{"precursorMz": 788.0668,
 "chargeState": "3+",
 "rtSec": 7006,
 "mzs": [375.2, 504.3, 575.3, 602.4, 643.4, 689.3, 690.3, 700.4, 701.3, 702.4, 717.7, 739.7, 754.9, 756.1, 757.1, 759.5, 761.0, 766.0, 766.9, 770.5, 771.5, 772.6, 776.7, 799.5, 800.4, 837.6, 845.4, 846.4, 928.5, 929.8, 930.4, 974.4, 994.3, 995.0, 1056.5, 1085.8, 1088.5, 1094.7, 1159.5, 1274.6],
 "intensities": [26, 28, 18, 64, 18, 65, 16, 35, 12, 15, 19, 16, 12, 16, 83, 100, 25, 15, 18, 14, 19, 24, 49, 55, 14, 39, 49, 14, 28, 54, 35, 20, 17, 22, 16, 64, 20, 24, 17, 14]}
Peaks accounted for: 375.2 y3, 504.3 y4, 575.3 y5, 689.3 y6, 845.4 y8, 974.4 y9, 1088.5 y10, 1159.5 y11, 717.7 y13++, 700.4 b5, 799.5 b6, 928.5 b7, 1056.5 b8, 602.4 b9++, 1274.6 b10, 759.5 b12++, 837.6 b14++, 929.8 b16++, 995.0 b17++, 1094.7 b19++, 1085.8 b19-H2O++, 690.3 y6 iso1, 701.3 b5 iso1, 800.4 b6 iso1, 846.4 y8 iso1
Candidate: (tmt)-SAQALVEQM(ox)ANEGVNAESIR, confident, 99%
Modified residues: a TMT 6/10/11-plex tag on the N-terminus and oxidation on M9 | Chemical formula: C94[13C]4H165N28[15N]O36S | Calculated mass: 2361.1797 Da | Share of listed intensity explained: 69% | Protein match: Dystrophin (Dmd, P11531) | Residues: 785-804 | Taxon: Mus musculus | Measured neutral mass: 2361.179 Da

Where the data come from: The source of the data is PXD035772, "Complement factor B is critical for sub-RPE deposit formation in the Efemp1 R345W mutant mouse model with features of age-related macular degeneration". Sampled organism(s): Mus musculus. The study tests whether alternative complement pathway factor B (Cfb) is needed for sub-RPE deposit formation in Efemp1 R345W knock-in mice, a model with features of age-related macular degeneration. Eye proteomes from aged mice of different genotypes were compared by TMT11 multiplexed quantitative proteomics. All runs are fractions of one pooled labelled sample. The peptides come from proteins digested with trypsin. Fragmentation by CID; spectra measured on Orbitrap Fusion Lumos. Low-resolution MS/MS; allow 0.5 m/z on fragment masses.